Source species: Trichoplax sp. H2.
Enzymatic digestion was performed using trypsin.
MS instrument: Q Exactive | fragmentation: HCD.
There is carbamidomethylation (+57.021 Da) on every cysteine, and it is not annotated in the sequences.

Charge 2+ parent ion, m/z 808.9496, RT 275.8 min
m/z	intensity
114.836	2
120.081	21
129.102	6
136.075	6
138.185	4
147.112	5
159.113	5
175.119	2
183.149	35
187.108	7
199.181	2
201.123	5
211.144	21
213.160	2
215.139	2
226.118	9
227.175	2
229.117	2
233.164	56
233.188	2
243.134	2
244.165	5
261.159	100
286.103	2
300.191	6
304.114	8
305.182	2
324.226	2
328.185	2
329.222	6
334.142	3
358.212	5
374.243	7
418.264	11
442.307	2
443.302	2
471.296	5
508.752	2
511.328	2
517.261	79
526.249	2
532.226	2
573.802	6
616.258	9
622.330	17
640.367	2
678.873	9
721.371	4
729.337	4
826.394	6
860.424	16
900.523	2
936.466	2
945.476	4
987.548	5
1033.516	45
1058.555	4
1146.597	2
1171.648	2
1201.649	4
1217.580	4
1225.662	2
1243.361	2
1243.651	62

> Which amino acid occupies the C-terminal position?
Lysine, symbol K.

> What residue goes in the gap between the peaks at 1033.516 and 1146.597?
Gap of 113.081 observed, consistent with residue mass 113.084 for leucine or isoleucine (L/I).

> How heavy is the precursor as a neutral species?
Applying (m/z − 1.00728) × 2 yields 1615.885 Da.

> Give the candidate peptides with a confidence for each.
FLIPLPQSSTDIGTK (0.99)

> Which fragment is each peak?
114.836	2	none
120.081	21	immonium F
129.102	6	y1-H2O
136.075	6	none
138.185	4	none
147.112	5	y1
159.113	5	none
175.119	2	none
183.149	35	internal IP-CO
187.108	7	none
199.181	2	internal LI-CO
201.123	5	internal DI-CO
211.144	21	internal IP
213.160	2	none
215.139	2	none
226.118	9	internal PQ
227.175	2	internal LI
229.117	2	internal DI
233.164	56	a2
233.188	2	none
243.134	2	none
244.165	5	none
261.159	100	b2
286.103	2	none
300.191	6	none
304.114	8	none
305.182	2	y3
324.226	2	internal LIP
328.185	2	none
329.222	6	none
334.142	3	none
358.212	5	none
374.243	7	b3
418.264	11	y4
442.307	2	none
443.302	2	a4
471.296	5	b4
508.752	2	y10-NH3(2+)
511.328	2	none
517.261	79	y10(2+)
526.249	2	none
532.226	2	none
573.802	6	y11(2+)
616.258	9	internal PQSSTD
622.330	17	y12(2+)
640.367	2	none
678.873	9	y13(2+)
721.371	4	y7
729.337	4	none
826.394	6	none
860.424	16	none
900.523	2	none
936.466	2	y9
945.476	4	none
987.548	5	none
1033.516	45	y10
1058.555	4	none
1146.597	2	y11
1171.648	2	none
1201.649	4	none
1217.580	4	none
1225.662	2	none
1243.361	2	none
1243.651	62	y12
Probably co-isolated: TSDLDVSFIEGPIPK [z=2] - y2 = 244.165, b3 = 304.114, b5 = 532.226, y6 = 640.367, y8 = 900.523, y9 = 987.548, y11 = 1201.649